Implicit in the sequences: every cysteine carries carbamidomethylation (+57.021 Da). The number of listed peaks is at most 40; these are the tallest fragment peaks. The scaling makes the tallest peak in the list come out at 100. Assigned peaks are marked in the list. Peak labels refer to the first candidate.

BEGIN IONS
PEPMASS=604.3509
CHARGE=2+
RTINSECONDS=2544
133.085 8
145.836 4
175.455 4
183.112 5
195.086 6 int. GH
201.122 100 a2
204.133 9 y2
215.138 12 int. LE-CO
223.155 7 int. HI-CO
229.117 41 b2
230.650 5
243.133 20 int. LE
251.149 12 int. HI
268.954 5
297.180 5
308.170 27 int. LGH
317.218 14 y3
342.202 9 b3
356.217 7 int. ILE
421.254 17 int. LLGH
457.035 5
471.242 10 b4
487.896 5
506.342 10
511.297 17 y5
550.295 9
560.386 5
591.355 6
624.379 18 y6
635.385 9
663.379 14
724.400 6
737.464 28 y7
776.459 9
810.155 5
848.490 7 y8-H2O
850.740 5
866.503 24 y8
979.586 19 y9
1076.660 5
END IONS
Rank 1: DILELLGHIGK
Est. probability: 99%
Molecular formula: C55H94N14O16; Precursor mass error: -8.3 ppm; Cleavages seen: 7 of 10; From protein: Peptidyl-prolyl cis-trans isomerase (Fjoh_3911, A5FCZ3); Protein positions: 2-12; Species: Flavobacterium johnsoniae; Neutral mass: 1206.687 Da; Order taken from the database: D1-I2, G7-H8, G10-K11

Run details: The origin of the sample is Flavobacterium johnsoniae UW101. Experimental condition: strain: UW101; material: soluble fraction; extract: SDS-PAGE gel bands, trypsin digest. Proteolytic enzyme: trypsin. Instrument: Orbitrap Fusion Lumos.